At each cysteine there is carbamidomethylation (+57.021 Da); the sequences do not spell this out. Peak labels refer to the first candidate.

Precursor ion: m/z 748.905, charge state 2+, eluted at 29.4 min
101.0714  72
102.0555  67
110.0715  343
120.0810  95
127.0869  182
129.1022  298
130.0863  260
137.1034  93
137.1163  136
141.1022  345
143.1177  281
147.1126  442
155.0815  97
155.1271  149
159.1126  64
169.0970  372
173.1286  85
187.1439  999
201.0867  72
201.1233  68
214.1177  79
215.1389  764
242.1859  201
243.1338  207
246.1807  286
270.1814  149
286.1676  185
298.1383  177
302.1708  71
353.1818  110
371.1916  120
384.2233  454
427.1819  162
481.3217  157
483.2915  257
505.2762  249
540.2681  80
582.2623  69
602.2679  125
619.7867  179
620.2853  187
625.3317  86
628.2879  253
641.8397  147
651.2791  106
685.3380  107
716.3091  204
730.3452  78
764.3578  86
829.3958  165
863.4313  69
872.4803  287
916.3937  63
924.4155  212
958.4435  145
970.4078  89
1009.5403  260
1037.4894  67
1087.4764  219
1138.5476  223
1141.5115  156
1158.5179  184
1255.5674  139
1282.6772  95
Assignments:
m/z 147.1126: y1
m/z 246.1807: y2
m/z 872.4803: y8
m/z 1009.5403: y9
m/z 505.2762: y9^2
m/z 1282.6772: y12
m/z 641.8397: y12^2
m/z 215.1389: b2
m/z 302.1708: b3
m/z 625.3317: b6
m/z 1138.5476: b11
m/z 129.1022: y1-18
m/z 130.0863: y1-17
m/z 371.1916: b4-18
m/z 187.1439: a2
m/z 110.0715: immonium H
Best hit: TISSVHGLNNDIVK
Assignment confidence: high, 99%
Modified residues: none
Chemical formula: C64H109N19O22
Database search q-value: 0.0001
Protein: Cytosolic carboxypeptidase 1 (AGTPBP1, Q9UPW5)
Residues: 519-532
Organism: Homo sapiens

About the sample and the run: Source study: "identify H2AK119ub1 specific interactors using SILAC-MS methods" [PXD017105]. The biological source of the sample is Homo sapiens. The digesting enzyme was trypsin. MS2 spectra: HCD, acquired on Q Exactive.